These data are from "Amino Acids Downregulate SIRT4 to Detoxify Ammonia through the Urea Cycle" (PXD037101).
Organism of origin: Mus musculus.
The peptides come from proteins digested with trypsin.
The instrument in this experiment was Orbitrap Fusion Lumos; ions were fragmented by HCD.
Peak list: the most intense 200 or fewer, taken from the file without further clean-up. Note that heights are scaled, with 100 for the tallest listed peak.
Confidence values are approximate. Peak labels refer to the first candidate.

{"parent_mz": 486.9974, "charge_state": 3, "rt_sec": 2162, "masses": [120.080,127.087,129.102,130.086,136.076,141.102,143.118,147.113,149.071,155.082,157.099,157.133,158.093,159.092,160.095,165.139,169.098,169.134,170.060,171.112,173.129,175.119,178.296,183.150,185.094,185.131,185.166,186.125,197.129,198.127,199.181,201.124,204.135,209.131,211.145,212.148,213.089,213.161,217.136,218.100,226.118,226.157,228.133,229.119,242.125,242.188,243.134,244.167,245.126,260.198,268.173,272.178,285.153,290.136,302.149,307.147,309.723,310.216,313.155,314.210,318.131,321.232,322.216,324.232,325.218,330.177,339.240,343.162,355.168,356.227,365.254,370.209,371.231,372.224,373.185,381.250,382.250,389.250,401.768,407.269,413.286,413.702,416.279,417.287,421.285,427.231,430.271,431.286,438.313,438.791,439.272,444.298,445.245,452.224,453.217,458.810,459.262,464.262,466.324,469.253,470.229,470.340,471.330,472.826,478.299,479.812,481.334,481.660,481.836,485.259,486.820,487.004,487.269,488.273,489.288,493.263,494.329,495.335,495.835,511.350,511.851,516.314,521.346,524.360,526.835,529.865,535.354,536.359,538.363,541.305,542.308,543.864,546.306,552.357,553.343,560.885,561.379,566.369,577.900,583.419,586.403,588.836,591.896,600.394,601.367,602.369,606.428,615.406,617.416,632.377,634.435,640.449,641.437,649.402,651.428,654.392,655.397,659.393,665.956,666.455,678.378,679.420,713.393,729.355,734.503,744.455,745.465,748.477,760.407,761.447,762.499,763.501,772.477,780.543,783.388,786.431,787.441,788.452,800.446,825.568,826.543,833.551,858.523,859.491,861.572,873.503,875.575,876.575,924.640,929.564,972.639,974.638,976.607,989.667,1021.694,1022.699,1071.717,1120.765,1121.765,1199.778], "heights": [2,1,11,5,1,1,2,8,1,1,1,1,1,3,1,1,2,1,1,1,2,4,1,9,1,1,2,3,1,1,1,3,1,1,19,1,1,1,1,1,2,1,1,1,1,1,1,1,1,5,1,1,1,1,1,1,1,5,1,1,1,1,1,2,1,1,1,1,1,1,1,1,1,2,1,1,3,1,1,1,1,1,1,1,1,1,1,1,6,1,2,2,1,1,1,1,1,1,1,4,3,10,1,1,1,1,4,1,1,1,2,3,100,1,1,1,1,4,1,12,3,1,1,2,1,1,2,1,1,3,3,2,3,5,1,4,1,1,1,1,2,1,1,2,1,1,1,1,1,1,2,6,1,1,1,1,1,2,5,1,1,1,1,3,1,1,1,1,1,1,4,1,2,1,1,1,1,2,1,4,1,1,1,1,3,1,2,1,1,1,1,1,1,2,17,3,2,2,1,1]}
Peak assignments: y1 +K 147.113, y2 +I 260.198, y4 +PL 470.340, y5 +I 583.419, y6 +G 640.449, y7 +K(+57.02) 825.568, y7(2+) 413.286, y8 +V 924.640, y9 +P 1021.694, y9(2+) 511.350, y10 +V 1120.765, y10(2+) 560.885, y11(2+) +L 617.416, y12(2+) +P 665.956, b2 +KP 226.157, b3 +L 339.240, b4 +V 438.313, b6 +PV 634.435, b8(2+) +K(+57.02)G 438.791, b9 +I 989.667, b9(2+) 495.335, b10(2+) +P 543.864, b11(2+) +L 600.394, y1-NH3 130.086, y2-H2O 242.188, b2-NH3 209.131, b3-H2O 321.232, b3-NH3 322.216, b4-NH3 421.285, b4-NH3(2+) 211.145, b7-NH3(2+) 401.768, b8-NH3(2+) 430.271, b9-NH3 972.639, b10-NH3(2+) 535.354, b11-NH3(2+) 591.896, parent-NH3(3+) 481.334, parent(3+) 487.004, internal LV-CO 185.166, internal VP 197.129, internal LV 213.161, internal PLV 310.216, internal IPL 324.232, internal PVK(+57.02) 382.250, internal PLVP 407.269, internal PVK(+57.02)G 439.272, internal PVK(+57.02)GI 552.357, b9(2+)+i 495.835, y9(2+)+i 511.851, y12(2+)+i 666.455, y9+i 1022.699, y10+i 1121.765
Hits:
1. KPLVPVK(+57.02)GIPLIK	0.90
Calculated mass: 1457.9698 Da
Backbone bonds with an ion: 12 of 12
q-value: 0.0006
Precursor neutral mass: 1457.970 Da
Order not shown by the fragments: none